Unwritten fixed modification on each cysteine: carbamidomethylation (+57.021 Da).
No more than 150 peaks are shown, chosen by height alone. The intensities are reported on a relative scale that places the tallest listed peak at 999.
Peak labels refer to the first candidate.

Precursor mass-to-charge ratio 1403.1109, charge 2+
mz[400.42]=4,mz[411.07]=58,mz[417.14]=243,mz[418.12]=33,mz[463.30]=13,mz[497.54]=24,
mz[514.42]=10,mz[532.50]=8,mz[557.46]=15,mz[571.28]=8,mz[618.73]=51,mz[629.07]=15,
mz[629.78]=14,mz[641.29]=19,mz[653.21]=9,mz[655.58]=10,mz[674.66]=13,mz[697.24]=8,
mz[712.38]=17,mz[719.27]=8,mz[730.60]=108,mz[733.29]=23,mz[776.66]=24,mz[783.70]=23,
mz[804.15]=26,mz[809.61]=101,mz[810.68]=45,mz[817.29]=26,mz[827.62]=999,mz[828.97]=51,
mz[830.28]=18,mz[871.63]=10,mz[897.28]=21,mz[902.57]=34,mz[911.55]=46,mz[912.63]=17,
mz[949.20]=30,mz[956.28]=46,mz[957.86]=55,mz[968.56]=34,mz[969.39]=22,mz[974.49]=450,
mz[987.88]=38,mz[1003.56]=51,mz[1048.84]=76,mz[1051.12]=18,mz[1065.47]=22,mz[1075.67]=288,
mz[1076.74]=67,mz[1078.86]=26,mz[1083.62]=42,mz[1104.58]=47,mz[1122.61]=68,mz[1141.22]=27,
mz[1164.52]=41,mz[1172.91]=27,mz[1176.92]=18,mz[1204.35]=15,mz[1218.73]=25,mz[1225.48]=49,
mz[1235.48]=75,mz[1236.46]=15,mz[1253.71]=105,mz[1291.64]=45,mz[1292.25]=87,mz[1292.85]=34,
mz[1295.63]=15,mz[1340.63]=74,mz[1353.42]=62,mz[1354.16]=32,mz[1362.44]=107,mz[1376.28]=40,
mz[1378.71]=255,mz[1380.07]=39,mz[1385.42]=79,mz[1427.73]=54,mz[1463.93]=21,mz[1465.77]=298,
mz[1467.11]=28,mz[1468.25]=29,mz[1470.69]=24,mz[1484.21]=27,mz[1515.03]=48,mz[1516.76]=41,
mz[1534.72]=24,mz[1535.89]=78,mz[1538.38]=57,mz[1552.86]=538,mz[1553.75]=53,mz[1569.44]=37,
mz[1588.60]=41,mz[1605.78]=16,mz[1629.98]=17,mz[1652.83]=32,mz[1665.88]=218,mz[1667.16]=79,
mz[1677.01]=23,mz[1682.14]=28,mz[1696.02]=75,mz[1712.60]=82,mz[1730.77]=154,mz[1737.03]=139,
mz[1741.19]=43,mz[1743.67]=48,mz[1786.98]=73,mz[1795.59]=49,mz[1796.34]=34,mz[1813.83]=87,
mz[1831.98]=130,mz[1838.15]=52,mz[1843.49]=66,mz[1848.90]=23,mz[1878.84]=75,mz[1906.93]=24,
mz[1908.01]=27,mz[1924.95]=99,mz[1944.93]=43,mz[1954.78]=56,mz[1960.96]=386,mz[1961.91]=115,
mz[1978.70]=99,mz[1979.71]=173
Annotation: 730.60 is y7; 827.62 is y8; 974.49 is y9; 1075.67 is y10; 1291.64 is y12; 1378.71 is y13; 1465.77 is y14; 1552.86 is y15; 1665.88 is y16; 1737.03 is y17; 968.56 is b8; 1253.71 is b11; 1340.63 is b12; 1427.73 is b13; 1730.77 is b16; 1831.98 is b17; 1978.70 is b18; 809.61 is y8-18; 1534.72 is y15-18; 1122.61 is b10-18; 1813.83 is b17-18; 1960.96 is b18-18; 417.14 is y4 or b4-18; 810.68 is y8-18 isotope; 969.39 is b8 isotope; 1076.74 is y10 isotope; 1553.75 is y15 isotope
Top candidate: GYVDQEM(ox)ETALSSSSETFPTPDGQGR
How sure: 99%
PTMs: oxidation on M7
Precursor error: -0.4 ppm
Explained intensity: 58%
Bond coverage: 11 of 25
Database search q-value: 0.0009
Protein's organism: Homo sapiens
Precursor neutral mass: 2804.207 Da
Order not shown by the fragments: G1-E8, S15-E16, T20-R26

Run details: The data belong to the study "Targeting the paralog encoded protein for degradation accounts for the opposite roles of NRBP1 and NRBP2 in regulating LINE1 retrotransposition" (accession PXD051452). The material is from Homo sapiens. Sample details: strain: MCF-7; material: cells; extract: immunoprecipitate, in-gel trypsin digest. The protease here was trypsin. Fragment m/z values are accurate only to about 0.5.